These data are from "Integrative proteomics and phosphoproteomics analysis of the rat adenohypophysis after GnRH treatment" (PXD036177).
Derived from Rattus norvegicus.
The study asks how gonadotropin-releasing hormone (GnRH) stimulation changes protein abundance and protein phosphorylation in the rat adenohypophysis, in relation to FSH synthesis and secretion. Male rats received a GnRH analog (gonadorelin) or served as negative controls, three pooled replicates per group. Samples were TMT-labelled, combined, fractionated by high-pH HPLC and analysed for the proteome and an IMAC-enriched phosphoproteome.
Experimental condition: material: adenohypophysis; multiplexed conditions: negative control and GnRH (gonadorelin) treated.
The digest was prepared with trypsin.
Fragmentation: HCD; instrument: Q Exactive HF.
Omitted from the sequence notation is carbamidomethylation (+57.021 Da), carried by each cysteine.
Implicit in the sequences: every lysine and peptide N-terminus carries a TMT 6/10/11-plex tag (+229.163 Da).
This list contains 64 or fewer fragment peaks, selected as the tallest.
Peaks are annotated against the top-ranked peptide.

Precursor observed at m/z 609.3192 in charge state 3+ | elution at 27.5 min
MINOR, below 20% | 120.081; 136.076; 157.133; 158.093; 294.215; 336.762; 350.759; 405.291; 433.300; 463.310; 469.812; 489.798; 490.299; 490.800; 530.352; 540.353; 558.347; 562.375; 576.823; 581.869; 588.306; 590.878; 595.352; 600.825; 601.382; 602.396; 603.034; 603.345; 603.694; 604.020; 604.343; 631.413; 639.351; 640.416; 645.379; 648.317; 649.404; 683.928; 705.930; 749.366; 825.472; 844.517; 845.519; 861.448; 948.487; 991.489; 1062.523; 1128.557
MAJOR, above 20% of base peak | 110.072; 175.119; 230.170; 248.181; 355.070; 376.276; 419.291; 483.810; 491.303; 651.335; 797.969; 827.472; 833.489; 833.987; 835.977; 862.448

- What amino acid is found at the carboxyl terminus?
  The residue is lysine (K).

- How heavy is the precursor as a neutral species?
  1824.936 Da. Working: subtract the proton mass 1.00728 from the m/z, then multiply by 3.

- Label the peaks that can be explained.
  376.276  y1 +K
491.303  y2 +D
651.335  y3 +C
558.347  b3 +LSQ
645.379  b4 +S
861.448  b6 +TD
948.487  b7 +S
1062.523  b8 +N
530.352  a3
230.170  intact tag

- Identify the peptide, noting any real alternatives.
  LSQSTDSNLCDK
Confidence in the match: 99%

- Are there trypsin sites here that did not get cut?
  Zero missed sites.

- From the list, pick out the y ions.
  y1, y2 and y3.

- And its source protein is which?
  Armadillo repeat-containing protein 8 (Armc8, F1M943), residues 652 to 663.